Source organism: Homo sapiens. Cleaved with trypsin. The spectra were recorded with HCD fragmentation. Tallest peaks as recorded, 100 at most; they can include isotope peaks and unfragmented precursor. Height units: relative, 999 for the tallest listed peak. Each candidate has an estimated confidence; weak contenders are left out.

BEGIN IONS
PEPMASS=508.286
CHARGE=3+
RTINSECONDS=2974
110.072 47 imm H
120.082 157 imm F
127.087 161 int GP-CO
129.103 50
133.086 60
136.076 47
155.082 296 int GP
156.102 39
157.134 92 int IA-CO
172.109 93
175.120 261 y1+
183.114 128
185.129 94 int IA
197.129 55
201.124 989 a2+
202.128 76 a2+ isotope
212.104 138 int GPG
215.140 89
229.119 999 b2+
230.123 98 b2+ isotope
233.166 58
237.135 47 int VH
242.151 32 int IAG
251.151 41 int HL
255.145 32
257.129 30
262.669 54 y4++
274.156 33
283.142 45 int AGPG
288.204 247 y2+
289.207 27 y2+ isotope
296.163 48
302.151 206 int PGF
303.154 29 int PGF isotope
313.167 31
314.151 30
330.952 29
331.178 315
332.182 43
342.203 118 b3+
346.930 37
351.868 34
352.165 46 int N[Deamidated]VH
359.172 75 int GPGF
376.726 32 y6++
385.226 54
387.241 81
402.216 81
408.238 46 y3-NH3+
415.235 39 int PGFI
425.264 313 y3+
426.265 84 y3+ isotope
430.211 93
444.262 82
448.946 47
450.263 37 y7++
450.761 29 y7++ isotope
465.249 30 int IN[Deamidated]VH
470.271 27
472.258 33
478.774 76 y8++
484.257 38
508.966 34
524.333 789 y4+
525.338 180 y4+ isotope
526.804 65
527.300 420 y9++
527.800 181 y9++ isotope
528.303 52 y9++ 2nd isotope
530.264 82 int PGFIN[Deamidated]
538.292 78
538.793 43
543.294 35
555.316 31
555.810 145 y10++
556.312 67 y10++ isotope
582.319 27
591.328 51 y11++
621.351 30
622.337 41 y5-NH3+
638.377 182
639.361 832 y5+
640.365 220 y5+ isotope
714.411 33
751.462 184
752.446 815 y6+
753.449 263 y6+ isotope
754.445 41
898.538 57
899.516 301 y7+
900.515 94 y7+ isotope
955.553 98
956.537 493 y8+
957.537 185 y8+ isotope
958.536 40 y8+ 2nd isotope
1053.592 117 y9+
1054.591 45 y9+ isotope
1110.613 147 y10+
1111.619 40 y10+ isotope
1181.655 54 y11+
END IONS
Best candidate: VEIAGPGFIN[Deamidated]VHLR [99%]
PTMs: deamidation on N10; Calculated monoisotopic mass: 1521.8304 Da; Cleavages seen: 12 of 13; Source protein: Arginine--tRNA ligase, cytoplasmic (RARS1, P54136); Protein's organism: Homo sapiens; Neutral mass: 1521.836 Da; Residues the ladder does not order: V1-E2